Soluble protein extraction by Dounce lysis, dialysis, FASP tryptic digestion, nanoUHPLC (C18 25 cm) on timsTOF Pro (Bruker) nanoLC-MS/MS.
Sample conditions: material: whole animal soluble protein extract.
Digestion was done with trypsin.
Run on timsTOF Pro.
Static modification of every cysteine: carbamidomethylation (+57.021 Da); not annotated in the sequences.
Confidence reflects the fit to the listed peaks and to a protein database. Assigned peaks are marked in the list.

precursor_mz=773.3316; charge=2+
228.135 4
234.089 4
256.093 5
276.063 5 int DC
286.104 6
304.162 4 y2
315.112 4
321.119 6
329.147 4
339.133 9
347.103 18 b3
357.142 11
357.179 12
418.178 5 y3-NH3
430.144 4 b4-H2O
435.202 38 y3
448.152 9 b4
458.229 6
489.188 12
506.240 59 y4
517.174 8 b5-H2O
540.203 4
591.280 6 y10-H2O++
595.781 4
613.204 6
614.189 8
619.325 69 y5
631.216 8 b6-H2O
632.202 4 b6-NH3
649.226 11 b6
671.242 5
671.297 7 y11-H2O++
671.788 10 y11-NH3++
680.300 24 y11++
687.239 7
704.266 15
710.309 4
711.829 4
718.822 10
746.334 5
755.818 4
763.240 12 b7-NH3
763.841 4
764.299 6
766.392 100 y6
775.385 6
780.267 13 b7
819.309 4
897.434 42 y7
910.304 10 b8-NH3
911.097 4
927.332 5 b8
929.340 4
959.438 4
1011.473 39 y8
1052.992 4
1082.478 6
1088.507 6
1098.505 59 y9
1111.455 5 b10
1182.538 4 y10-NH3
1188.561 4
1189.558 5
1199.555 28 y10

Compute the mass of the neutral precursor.
Using (m/z − 1.00728) × 2, the mass is 1544.649 Da.

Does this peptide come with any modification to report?
Negative.

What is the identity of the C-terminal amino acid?
Arginine [R].

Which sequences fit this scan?
ADCTSNMFLAMER
ID confidence: almost certain

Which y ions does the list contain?
y2, y3, y4, y5, y6, y7, y8, y9, y10 and y11.

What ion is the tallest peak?
m/z 766.392 is due to y6, that is, the last 6 residues (FLAMER), charge 1+.